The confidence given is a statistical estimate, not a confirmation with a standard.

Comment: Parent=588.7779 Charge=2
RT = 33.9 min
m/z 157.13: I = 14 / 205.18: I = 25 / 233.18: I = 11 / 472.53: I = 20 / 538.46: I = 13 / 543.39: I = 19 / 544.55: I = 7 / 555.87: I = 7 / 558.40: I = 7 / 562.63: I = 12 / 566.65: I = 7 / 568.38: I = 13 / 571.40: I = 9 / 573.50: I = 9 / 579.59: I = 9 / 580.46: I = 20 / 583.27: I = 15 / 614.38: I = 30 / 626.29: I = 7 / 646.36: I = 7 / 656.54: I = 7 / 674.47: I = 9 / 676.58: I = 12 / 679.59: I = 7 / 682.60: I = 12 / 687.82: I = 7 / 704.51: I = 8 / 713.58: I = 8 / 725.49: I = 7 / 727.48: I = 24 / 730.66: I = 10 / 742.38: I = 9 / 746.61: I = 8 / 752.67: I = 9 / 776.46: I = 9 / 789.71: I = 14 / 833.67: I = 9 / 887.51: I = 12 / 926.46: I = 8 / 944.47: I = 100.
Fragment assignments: 944.47 y9 | 614.38 y6 | 205.18 a2 | 727.48 y7 | 543.39 y5 | 538.46 y10++ | 887.51 y8 | 233.18 b2 | 926.46 y9-H2O or b9-NH3 | 544.55 y5 M+1
Putative peptide: TMGC[Carbamidomethyl]LAATHSK
Confidence in the match: 99%
PTMs: carbamidomethylation on C4
Molecular formula: C47H81N15O16S2
Share of listed intensity explained: 45%
Taxon: Pogona vitticeps
Observed mass: 1175.541 Da
Residues the ladder does not order: A7-K11

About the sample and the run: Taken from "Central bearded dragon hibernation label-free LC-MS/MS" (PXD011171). Species: Pogona vitticeps. Proteolysis was carried out with trypsin. Instrument of acquisition: Orbitrap Fusion Lumos. Fragments were measured at unit resolution, so match them within 0.5 m/z.